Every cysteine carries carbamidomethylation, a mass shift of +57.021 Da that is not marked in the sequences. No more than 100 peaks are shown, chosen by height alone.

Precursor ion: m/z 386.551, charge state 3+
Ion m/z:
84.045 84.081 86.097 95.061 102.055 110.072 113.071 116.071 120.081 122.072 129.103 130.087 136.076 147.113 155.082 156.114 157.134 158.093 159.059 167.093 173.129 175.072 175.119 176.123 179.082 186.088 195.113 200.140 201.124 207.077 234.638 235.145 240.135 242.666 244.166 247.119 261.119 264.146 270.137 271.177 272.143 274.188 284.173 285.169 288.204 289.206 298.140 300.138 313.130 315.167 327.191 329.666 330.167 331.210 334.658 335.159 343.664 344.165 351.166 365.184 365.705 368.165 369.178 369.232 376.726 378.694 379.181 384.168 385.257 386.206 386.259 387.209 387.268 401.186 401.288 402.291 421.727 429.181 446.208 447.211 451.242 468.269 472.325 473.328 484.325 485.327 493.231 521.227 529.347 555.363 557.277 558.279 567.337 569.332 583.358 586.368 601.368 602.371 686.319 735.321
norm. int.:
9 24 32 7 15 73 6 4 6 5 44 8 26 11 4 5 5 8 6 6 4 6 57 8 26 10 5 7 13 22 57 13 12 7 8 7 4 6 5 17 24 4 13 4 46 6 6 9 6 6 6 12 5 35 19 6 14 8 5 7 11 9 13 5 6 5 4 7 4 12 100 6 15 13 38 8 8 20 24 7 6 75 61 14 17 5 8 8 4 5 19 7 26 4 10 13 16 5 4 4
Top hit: [Acetyl]-GTVANSNALIR (90%)
Mods: acetylation on the N-terminus; Share of listed intensity explained: 22%; Cleavages seen: 5 of 10
Assignments: 86.097 (imm L/I), 158.093 (y1-NH3), 175.119 (y1), 176.123 (y1 isotope), 271.177 (y2-NH3), 288.204 (y2), 289.206 (y2 isotope), 386.206 (internal TVAN), 387.209 (internal TVAN isotope), 401.288 (y3), 402.291 (y3 isotope), 472.325 (y4), 473.328 (y4 isotope), 586.368 (y5)

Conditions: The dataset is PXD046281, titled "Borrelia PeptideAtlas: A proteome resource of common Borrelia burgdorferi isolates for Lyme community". Organism of origin: Borreliella burgdorferi. Experimental condition: run type: fraction series; strain: B31-5A4; extract: total proteome, high pH reversed-phase fractionation; fraction: fraction 14.